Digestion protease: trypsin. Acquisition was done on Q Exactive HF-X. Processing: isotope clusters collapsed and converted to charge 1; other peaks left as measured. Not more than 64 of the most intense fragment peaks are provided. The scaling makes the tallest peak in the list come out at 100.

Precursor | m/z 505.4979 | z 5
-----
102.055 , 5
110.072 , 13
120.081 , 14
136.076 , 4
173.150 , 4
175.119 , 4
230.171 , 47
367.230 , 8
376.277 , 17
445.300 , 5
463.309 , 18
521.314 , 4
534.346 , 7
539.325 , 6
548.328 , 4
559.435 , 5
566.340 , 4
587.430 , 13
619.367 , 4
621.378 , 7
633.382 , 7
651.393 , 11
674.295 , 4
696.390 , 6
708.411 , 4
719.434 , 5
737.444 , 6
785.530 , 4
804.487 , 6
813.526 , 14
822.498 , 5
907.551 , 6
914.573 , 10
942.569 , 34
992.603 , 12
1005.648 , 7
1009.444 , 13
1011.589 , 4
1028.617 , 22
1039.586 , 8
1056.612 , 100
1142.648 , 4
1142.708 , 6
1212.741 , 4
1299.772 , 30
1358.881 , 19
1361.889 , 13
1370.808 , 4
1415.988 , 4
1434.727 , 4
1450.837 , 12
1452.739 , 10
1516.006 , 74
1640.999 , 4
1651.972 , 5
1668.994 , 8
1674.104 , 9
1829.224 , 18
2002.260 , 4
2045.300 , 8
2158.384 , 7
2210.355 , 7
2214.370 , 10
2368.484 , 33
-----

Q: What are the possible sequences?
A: (tmt)-K(tmt)PEENPASK(tmt)FSSASK(tmt)
Confidence: almost certain, 99%

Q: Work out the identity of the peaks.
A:
imm. E	102.06
imm. F	120.08
intact tag	230.17
y1	376.28
y2-H2O	445.30
y2	463.31
y3	534.35
a1	559.44
b1	587.43
y4	621.38
y5	708.41
a3	785.53
b3	813.53
a4	914.57
b4	942.57
a5	1028.62
b5-NH3	1039.59
b5	1056.61
y7	1212.74
y8	1299.77
y9	1370.81
y10-NH3	1450.84
a9	1641.00
b9-NH3	1651.97
b9	1668.99

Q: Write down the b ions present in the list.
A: b1, b3, b4, b5 and b9.